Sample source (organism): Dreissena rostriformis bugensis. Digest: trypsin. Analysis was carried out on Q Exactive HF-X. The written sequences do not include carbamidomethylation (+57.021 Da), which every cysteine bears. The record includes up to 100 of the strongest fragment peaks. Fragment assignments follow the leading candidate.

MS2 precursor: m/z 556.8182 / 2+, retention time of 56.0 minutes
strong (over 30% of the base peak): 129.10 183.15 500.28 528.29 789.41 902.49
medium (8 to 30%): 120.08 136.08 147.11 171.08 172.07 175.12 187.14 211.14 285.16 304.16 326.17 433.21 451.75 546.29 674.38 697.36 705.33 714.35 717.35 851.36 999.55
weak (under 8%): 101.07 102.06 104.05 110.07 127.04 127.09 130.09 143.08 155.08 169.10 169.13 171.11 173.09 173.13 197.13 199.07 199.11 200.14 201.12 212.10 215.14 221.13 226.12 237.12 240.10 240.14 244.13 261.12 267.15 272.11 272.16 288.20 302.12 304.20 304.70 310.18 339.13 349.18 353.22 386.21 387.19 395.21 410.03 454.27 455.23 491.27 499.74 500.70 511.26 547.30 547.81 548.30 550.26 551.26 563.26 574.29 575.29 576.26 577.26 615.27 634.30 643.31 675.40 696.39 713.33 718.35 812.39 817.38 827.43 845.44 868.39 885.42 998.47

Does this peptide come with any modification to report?
Modifications to report: none.

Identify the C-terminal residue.
Arginine (R)

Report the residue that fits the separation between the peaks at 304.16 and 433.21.
Delta = 129.05; match: glutamate (E) (residue mass 129.04).

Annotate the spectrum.
y1 +R (175.12) | y2 +E (304.16) | y3 +E (433.21) | y4 +I (546.29) | y5 +K (674.38) | y6 +D (789.41) | y6++ (395.21) | y7 +L (902.49) | y7++ (451.75) | y8 +P (999.55) | y8++ (500.28) | b2 +IP (211.14) | a2 (183.15) | precursor-H2O++ (547.81) | precursor-NH3++ (548.30) | DK internal (244.13) | PLD internal (326.17) | PLDK internal (454.27) | immonium E (102.06)

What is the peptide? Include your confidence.
  IPLDKIEER - 99%